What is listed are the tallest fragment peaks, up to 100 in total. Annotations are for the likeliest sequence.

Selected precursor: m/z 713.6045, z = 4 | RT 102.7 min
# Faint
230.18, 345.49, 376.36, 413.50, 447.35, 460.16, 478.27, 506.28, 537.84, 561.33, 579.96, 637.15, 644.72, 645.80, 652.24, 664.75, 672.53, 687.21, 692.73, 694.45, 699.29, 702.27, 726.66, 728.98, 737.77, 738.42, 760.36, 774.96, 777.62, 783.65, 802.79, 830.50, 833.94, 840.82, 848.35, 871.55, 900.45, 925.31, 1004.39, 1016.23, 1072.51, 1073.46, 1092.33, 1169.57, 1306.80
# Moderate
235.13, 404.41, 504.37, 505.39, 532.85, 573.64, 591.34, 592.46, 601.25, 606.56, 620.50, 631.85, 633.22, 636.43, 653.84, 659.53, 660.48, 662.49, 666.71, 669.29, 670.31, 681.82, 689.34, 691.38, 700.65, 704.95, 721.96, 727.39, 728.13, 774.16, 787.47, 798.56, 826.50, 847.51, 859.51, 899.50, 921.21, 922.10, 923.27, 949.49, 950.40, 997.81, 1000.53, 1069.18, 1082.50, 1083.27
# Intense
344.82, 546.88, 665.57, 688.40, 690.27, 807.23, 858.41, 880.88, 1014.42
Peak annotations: y15^3+ = 665.57 | y5 = 688.40 | b15^2+ = 1014.42 | b4 = 690.27 | y13^2+ = 880.88 | b6 = 858.41 | y12^2+ = 807.23 | y5^2+ = 344.82 | b8^2+ = 546.88 | y5 iso1 = 689.34 | y4 = 591.34 | y10^2+ = 653.84 | y3 = 504.37 | b4 iso1 = 691.38 | y15^2+ = 997.81 | b6 iso1 = 859.51 | b11^2+ = 774.16 | y14^3+ = 633.22 | b16^2+ = 1082.50 | b10^2+ = 700.65 | b9^2+ = 620.50 | b12^2+ = 847.51 | y4 iso1 = 592.46 | b5 = 787.47 | y3 iso1 = 505.39 | y1 = 376.36 | b2 = 460.16 | y2 = 447.35 | b3 = 561.33
Possible peptides:
1. (+229.16)-TETEPAPHFC(+57.02)FFFGEHPSGAK(+229.16) - firm
Modifications: a TMT 6/10/11-plex tag on the N-terminus, carbamidomethylation on C10 and a TMT 6/10/11-plex tag on K21
Elemental formula: C126[13C]8H189N29[15N]2O36S
Calculated mass: 2850.3841 Da
Share of listed intensity explained: 65%
Bond coverage: 17 of 20
Source protein: pyruvate, phosphate dikinase (PAPYR_9710, A0ABQ8UCJ7)
Location: 20-40
Taxon: Paratrimastix pyriformis

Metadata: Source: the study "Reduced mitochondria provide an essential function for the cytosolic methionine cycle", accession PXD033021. The sample comes from Paratrimastix pyriformis. The sample: material: cells; tmt channels: differential centrifugation subcellular fractions (LOPIT). Protease used: trypsin. Instrument: Orbitrap Fusion; fragmentation: CID. Expect fragment mass errors of up to 0.5 m/z.